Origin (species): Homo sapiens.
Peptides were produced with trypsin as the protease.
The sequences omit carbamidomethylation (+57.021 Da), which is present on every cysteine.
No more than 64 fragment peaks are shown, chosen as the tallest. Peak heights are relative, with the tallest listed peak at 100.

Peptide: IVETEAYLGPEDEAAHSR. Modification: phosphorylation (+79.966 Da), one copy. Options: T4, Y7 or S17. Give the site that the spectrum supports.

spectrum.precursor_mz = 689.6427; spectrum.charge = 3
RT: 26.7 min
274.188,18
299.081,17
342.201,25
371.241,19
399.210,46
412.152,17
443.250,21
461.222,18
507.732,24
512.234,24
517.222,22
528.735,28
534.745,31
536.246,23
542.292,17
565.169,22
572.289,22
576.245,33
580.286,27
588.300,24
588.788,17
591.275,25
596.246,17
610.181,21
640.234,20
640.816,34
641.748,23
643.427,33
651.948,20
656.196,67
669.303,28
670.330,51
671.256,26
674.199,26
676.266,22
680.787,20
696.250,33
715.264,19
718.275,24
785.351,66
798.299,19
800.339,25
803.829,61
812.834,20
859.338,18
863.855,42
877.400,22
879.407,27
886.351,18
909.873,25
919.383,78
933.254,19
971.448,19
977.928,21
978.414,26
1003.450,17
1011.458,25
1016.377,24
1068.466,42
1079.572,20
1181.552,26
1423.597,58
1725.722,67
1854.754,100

The location is Y7: IVETEAY(+79.97)LGPEDEAAHSR. b4 at 443.250, b5 at 572.289 and y14²⁺ at 812.834 will fit Y7 but will not fit T4. y3 at 399.210, y6 at 670.330 and y7 at 785.351: consistent with Y7, not with S17.

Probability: 0.99
Annotation: y3 at 399.210, y6 at 670.330, y7 at 785.351, y9 at 1011.458, y10 at 1068.466, y10²⁺ at 534.745, y11 at 1181.552, y11²⁺ at 591.275, y14²⁺ at 812.834, y15 at 1725.722, y16 at 1854.754, y17³⁺ at 651.948, b3 at 342.201, b4 at 443.250, b5 at 572.289, b7 at 886.351, y14-H2O²⁺ at 803.829, y16-NH3²⁺ at 919.383